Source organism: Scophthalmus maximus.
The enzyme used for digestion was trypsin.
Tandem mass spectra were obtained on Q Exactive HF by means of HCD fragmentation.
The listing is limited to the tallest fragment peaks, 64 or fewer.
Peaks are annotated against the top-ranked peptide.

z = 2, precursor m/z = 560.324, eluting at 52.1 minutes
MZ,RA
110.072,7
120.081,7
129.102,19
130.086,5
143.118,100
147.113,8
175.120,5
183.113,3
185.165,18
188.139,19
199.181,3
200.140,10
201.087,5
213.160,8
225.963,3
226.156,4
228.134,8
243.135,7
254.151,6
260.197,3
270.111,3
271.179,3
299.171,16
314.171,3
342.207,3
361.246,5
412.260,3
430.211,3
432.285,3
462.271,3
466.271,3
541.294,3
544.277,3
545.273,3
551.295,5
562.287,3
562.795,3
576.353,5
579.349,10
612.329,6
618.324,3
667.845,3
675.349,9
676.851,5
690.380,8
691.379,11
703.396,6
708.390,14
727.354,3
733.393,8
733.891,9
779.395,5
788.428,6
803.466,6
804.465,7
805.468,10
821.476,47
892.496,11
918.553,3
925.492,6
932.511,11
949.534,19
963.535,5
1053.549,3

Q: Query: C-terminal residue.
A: Lysine (K).

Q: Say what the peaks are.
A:
147.113	y1
260.197	y2
361.246	y3
432.285	y4
579.349	y5
708.390	y6
821.476	y7
949.534	y8
299.171	b2
412.260	b3
541.294	b4
129.102	y1-H2O
130.086	y1-NH3
690.380	y6-H2O
803.466	y7-H2O
932.511	y8-NH3
466.271	y8-H2O++
143.118	a1
271.179	a2
243.135	LE internal
120.081	imm(F)

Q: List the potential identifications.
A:
1) [Carbamidomethyl]-IQLEFATLK, good, 85%

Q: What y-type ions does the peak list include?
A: y1, y2, y3, y4, y5, y6, y7 and y8.

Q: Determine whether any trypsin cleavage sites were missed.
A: No, none.

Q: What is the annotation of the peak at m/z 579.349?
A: Assignment for m/z 579.349: y5, i.e. the last 5 residues (FATLK), charge 1+.